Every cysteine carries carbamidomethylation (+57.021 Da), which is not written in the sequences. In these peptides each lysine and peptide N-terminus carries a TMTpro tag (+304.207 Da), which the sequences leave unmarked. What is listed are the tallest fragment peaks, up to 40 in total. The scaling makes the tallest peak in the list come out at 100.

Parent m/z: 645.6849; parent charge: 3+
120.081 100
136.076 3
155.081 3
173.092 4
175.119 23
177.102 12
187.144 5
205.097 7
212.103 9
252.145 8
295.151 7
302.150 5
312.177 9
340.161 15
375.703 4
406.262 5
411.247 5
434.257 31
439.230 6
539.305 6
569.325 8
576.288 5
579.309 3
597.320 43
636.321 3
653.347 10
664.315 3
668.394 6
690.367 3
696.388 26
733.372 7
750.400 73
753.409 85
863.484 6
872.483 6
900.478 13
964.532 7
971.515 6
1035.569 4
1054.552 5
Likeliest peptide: EYVGFATLPNQVHR (99%)
Modifications: only the fixed ones | Theoretical neutral mass: 1934.0335 Da | Error: -0.3 ppm | Matched intensity: 96% | Cleavages seen: 13 of 13 | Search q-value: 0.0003 | Protein's organism: Rattus norvegicus | Precursor neutral mass: 1934.033 Da | Order taken from the database: none
Assigned peaks:
175.119 y1 +R
312.177 y2 +H
411.247 y3 +V
539.305 y4 +Q
653.347 y5 +N
750.400 y6 +P
375.703 y6^2
863.484 y7 +L
964.532 y8 +T
1035.569 y9 +A
434.257 b1 +E
597.320 b2 +Y
696.388 b3 +V
753.409 b4 +G
900.478 b5 +F
971.515 b6 +A
295.151 y2-NH3
636.321 y5-NH3
733.372 y6-NH3
579.309 b2-H2O
1054.552 b7-H2O
406.262 a1
569.325 a2
668.394 a3
872.483 a5
155.081 internal AT-H2O
173.092 internal AT
177.102 internal GF-CO
205.097 internal GF
212.103 internal PN
340.161 internal PNQ
439.230 internal PNQV
576.288 internal PNQVH
120.081 imm(F)
136.076 imm(Y)

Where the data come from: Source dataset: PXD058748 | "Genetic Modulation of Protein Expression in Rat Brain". Derived from Rattus norvegicus. Sample conditions: material: whole brain. The peptides come from proteins digested with trypsin. Instrument: Orbitrap Fusion; fragmentation: HCD.